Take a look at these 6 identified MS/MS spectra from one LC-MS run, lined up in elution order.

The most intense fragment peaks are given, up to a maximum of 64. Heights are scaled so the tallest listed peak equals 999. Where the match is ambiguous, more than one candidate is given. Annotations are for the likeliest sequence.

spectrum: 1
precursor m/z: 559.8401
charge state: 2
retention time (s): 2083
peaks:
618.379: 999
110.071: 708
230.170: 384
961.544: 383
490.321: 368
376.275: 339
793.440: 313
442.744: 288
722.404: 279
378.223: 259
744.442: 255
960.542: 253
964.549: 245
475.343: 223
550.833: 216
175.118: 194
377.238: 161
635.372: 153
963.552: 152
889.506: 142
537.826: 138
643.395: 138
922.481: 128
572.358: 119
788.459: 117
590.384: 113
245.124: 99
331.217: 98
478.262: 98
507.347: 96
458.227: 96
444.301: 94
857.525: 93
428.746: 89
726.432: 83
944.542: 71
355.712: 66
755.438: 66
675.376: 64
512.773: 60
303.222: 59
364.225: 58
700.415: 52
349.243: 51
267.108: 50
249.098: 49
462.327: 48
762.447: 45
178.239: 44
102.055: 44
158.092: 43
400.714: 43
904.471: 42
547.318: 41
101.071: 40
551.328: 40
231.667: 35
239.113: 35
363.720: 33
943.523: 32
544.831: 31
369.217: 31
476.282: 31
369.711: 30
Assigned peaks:
y1 175.118
y4 476.282
y5 547.318
y6 675.376
y7 788.459
b1 331.217
b2 444.301
b3 572.358
b4 643.395
b5 744.442
b6 857.525
y1-NH3 158.092
y2-NH3 245.124
b5-H2O 726.432
a1 303.222
p-H2O 2+ 550.833
p-NH3 2+ 551.328
Q immonium 101.071
cleaved tag 230.170
Candidates, best first: {"[TMT6plex]-TIQATLSR": 0.99}
Mods: a TMT 6/10/11-plex tag on the N-terminus
Chemical formula: C45[13C]4H88N13[15N]O15
Probable co-eluting peptide: [TMT6plex]-FIQHEASC[Carbamidomethyl]VK[TMT6plex] (3+), giving y1 376.275, y2 475.343, b2 490.321, b3 618.379, y3 635.372, y4 722.404, b4 755.438, y5 793.440, y6 922.481

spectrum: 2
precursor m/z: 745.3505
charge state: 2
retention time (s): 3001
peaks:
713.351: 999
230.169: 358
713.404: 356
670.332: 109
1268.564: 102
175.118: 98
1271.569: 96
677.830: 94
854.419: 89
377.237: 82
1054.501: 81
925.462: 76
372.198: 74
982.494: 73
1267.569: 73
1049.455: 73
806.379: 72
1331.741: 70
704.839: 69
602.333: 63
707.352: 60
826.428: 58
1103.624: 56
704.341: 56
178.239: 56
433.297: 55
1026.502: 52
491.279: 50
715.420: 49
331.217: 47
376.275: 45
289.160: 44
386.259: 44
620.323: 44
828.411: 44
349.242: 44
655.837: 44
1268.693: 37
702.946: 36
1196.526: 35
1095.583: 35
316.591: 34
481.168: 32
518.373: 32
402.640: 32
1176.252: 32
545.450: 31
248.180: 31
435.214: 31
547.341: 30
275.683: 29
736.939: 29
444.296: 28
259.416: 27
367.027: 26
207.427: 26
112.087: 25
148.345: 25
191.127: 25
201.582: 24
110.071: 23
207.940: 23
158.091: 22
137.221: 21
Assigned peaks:
y1 175.118
y2 289.160
b1 377.237
b2 491.279
b3 620.323
b4 707.352
b5 854.419
b6 925.462
b7 1054.501
y1-NH3 158.091
y3-CH4SO 372.198
y7-CH4SO 806.379
y9-CH4SO 1049.455
a1 349.242
a5 826.428
a7 1026.502
p-CH4SO 2+ 713.351
R-NH3 immonium 112.087
cleaved tag 230.169
Candidates, best first: {"[TMT6plex]-FNESFAEM[Oxidation]NR": 0.90}
Mods: a TMT 6/10/11-plex tag on the N-terminus and oxidation on M8
Chemical formula: C61[13C]4H97N16[15N]O21S

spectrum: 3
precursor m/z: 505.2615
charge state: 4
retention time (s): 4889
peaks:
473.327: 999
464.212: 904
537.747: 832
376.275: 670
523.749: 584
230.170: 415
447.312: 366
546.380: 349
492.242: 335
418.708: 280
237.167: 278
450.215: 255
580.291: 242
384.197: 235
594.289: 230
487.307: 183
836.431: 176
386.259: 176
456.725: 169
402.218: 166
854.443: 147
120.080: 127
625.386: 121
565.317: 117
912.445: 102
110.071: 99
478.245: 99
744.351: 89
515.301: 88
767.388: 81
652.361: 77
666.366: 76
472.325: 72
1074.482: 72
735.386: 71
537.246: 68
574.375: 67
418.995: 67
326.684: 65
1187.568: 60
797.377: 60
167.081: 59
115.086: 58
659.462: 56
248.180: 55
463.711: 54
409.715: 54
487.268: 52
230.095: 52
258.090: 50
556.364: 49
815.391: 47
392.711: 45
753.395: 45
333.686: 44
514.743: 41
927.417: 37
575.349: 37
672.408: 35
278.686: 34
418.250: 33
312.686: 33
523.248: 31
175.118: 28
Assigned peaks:
y1 376.275
y2 473.327
y2 2+ 237.167
y3 574.375
b2 402.218
b3 515.301
b4 652.361
b4 2+ 326.684
b5 767.388
b5 2+ 384.197
b6 927.417
b6 2+ 464.212
b7 1074.482
b7 2+ 537.747
b8 1187.568
b8 2+ 594.289
y3-H2O 556.364
y3-H2O 2+ 278.686
a3 487.307
int PC[Carbamidomethyl]-CO 230.095
int PC[Carbamidomethyl] 258.090
H immonium 110.071
F immonium 120.080
cleaved tag 230.170
Candidates, best first: {"[TMT6plex]-GDLHDC[Carbamidomethyl]FIPC[Carbamidomethyl]TPK[TMT6plex]": 0.99}
Mods: a TMT 6/10/11-plex tag on the N-terminus, carbamidomethylation on C6, carbamidomethylation on C10 and a TMT 6/10/11-plex tag on K13
Chemical formula: C83[13C]8H142N20[15N]2O25S2

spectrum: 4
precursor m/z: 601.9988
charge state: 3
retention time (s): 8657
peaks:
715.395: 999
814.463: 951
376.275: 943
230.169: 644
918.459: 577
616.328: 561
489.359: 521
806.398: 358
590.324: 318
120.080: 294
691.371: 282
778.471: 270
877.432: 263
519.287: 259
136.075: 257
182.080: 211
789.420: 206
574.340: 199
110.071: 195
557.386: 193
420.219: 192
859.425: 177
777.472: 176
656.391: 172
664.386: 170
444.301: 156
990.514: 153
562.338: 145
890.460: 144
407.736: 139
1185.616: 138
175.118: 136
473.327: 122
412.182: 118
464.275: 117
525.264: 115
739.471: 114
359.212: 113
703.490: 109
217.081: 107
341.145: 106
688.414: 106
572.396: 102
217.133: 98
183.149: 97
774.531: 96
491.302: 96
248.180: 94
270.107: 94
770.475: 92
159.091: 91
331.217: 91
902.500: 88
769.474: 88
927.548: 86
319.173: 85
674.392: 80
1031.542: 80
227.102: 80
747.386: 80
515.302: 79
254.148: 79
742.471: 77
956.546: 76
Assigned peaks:
y1 175.118
y3 319.173
y4 420.219
y5 519.287
y6 590.324
y7 691.371
y8 806.398
y9 877.432
y10 990.514
b1 359.212
b3 616.328
b4 715.395
b5 814.463
b6 927.548
y9-H2O 859.425
a1 331.217
W immonium 159.091
cleaved tag 230.169
Candidates, best first: {"[TMT6plex]-EWAVVLADTAVTSGR": 0.99}
Mods: a TMT 6/10/11-plex tag on the N-terminus
Chemical formula: C77[13C]4H131N20[15N]O25

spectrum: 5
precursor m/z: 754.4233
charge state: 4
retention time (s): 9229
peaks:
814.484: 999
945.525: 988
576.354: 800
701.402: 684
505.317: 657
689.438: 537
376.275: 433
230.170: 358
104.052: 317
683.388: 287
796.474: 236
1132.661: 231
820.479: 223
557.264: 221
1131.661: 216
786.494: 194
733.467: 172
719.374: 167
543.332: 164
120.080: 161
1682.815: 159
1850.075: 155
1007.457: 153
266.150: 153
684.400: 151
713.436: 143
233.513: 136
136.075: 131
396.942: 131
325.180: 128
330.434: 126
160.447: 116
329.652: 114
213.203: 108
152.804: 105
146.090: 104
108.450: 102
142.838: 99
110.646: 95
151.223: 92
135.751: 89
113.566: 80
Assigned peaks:
y1 376.275
y2 505.317
y3 576.354
y4 689.438
y5 820.479
y8 1131.661
b3 543.332
b5 701.402
b6 814.484
b7 945.525
b5-H2O 683.388
b6-H2O 796.474
a6 786.494
M immonium 104.052
cleaved tag 230.170
y8 iso1 1132.661
Candidates, best first: {"[TMT6plex]-VVDASIMPSVVSGNLNAPTIMIAEK[TMT6plex]": 0.90}
Mods: a TMT 6/10/11-plex tag on the N-terminus and a TMT 6/10/11-plex tag on K25
Chemical formula: C127[13C]8H230N30[15N]2O40S2

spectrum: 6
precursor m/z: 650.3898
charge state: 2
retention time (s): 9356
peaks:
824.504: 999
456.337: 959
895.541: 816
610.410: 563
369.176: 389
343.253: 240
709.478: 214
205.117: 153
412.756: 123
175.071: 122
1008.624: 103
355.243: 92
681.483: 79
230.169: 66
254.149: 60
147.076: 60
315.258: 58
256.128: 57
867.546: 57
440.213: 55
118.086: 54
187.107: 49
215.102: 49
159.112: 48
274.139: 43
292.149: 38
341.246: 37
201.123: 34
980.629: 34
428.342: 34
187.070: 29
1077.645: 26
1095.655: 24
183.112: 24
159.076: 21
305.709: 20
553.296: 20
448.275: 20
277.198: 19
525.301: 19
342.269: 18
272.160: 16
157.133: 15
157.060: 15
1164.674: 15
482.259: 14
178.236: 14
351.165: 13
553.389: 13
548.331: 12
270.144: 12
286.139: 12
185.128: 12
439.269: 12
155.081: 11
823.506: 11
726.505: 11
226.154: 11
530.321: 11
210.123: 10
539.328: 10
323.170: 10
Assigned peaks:
y1 118.086
y2 205.117
y3 292.149
b1 343.253
b2 456.337
b3 553.389
b4 610.410
b5 709.478
b6 824.504
b7 895.541
b8 1008.624
b9 1095.655
y2-H2O 187.107
y3-H2O 274.139
b9-H2O 1077.645
b10-H2O 1164.674
a1 315.258
a2 428.342
a5 681.483
a7 867.546
a8 980.629
int SS-CO 147.076
int PG 155.081
int SS-H2O 157.060
int AL-CO 157.133
int DA-CO 159.076
int SS 175.071
int LS-H2O 183.112
int AL 185.128
int DA 187.070
int LS 201.123
int VD 215.102
int PGV 254.149
int ALS 272.160
int VDA 286.139
int PGVD 369.176
int PGVDA 440.213
int PGVDAL 553.296
cleaved tag 230.169
Candidates, best first: {"[TMT6plex]-ILPGVDALSSV": 0.99}
Mods: a TMT 6/10/11-plex tag on the N-terminus
Chemical formula: C56[13C]4H103N12[15N]O18

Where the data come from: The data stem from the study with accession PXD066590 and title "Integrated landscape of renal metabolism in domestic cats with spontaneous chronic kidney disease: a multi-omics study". Taxonomy: Felis catus. Conditions of this sample: material: kidney cortex. The proteins had been digested by trypsin. Run on Orbitrap Fusion Lumos.